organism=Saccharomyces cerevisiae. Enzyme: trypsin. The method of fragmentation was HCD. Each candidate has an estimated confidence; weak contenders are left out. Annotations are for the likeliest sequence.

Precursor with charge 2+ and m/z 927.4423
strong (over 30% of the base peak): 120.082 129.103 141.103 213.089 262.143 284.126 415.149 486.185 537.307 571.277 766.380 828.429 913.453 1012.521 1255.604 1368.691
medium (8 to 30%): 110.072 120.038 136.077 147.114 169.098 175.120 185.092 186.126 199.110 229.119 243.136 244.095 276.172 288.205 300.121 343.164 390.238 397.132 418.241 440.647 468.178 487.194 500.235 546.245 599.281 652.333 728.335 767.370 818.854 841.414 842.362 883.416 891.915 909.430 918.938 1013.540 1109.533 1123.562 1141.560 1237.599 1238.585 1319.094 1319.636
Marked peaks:
| m/z | ion |
|---|---|
| 120.082 | imm. F |
| 129.103 | y1-H2O |
| 141.103 | a2 |
| 147.114 | y1 |
| 169.098 | b2 |
| 185.092 | int(PD-CO) |
| 213.089 | int(PD) |
| 229.119 | int(DI) |
| 244.095 | int(NE) |
| 262.143 | y2 |
| 276.172 | int(FK) |
| 284.126 | b3 |
| 300.121 | int(PDS) |
| 343.164 | int(DIN) |
| 390.238 | y3 |
| 415.149 | int(PDSD) |
| 468.178 | b5-H2O |
| 486.185 | b5 |
| 537.307 | y4 |
| 571.277 | y9 2+ |
| 599.281 | b6 |
| 652.333 | y5 |
| 766.380 | y6 |
| 842.362 | b8 |
| 883.416 | y15-NH3 2+ |
| 891.915 | y15 2+ |
| 913.453 | y7 |
| 918.938 | precursor-NH3 2+ |
| 1012.521 | y8 |
| 1123.562 | y9-H2O |
| 1141.560 | y9 |
| 1237.599 | y10-H2O |
| 1238.585 | y10-NH3 |
| 1255.604 | y10 |
| 1368.691 | y11 |
Top candidate: APDSDINEVFNDFKDK, strong
PTMs: none | Chemical formula: C81H120N20O30 | Protein match: Meiotic sister-chromatid recombination protein 6, mitochondrial (MSC6, Q08818) | Organism: Saccharomyces cerevisiae | Observed mass: 1852.870 Da